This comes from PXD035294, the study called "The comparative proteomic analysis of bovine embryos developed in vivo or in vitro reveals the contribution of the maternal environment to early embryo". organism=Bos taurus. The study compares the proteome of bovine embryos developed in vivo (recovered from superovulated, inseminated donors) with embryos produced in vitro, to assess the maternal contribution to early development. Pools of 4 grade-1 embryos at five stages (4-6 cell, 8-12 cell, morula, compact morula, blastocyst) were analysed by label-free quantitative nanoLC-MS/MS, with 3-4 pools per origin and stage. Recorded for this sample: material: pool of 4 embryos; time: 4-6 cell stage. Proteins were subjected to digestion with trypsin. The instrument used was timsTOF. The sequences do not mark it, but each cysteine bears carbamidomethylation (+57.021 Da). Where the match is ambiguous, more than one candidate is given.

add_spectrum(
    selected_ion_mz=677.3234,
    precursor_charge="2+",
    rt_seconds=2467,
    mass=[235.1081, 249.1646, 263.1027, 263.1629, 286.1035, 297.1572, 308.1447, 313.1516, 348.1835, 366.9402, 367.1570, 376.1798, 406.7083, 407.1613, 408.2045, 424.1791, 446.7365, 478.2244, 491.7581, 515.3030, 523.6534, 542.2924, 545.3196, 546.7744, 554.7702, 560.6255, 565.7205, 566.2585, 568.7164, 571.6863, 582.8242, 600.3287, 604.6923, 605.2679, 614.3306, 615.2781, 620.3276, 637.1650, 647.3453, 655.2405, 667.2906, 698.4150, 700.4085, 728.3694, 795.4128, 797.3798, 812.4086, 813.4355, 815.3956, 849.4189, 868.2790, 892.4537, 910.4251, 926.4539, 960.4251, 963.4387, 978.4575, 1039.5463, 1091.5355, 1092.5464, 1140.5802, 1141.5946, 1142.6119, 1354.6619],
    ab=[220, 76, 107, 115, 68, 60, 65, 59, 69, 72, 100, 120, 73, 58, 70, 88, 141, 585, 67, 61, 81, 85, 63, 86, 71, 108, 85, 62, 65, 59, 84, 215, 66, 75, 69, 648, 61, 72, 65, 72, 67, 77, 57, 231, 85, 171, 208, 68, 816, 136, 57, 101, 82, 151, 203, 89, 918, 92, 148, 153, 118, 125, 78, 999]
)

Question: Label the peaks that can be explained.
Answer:
y4 478.2244
y5 615.2781
y5(2+) 308.1447
y6 728.3694
y7 815.3956
y7(2+) 408.2045
y8 978.4575
y9 1091.5355
b2 263.1027
b3 376.1798
b8 963.4387
y7-H2O 797.3798
a2 235.1081
a3 348.1835
y9 iso1 1092.5464

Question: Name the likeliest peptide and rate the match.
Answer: DFIYSLHSSER
How sure: secure, 99%
Probable second peptide in the scan: NVTLNPDPNEIK (2+, m/z 677.35): b5 542.2924, y5 600.3287, y7 812.4086, y8 926.4539, y10 1140.5802